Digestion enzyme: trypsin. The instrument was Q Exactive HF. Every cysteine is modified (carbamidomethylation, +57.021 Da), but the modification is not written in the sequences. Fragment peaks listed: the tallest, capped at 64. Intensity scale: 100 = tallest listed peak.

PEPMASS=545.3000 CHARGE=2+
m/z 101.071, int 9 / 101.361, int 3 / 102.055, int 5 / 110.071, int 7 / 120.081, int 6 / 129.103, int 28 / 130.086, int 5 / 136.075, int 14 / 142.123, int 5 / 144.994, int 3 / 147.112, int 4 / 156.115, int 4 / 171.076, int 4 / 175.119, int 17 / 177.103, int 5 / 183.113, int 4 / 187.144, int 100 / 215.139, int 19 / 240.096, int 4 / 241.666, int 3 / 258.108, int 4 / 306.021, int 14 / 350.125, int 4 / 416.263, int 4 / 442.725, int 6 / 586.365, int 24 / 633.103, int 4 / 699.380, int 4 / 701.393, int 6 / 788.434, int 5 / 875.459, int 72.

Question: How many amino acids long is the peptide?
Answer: 10 residues in total.

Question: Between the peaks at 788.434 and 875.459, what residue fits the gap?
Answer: The spacing comes out at 87.025. That corresponds to serine (S), residue mass 87.032.

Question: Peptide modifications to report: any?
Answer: No, none to report.

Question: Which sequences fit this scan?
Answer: TISSDAVLQR - 0.99

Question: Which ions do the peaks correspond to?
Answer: immonium Q = 101.071 | y1 = 175.119 | a2 = 187.144 | b2 = 215.139 | y3 = 416.263 | y5 = 586.365 | y6 = 701.393 | y7 = 788.434 | y8 = 875.459

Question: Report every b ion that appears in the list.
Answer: b2.

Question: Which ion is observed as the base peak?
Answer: The ion at m/z 187.144 is a2, corresponding to the first 2 residues (TI), charge 1+, minus CO.

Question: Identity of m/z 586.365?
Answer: Assignment for m/z 586.365: y5, i.e. the last 5 residues (AVLQR), charge 1+.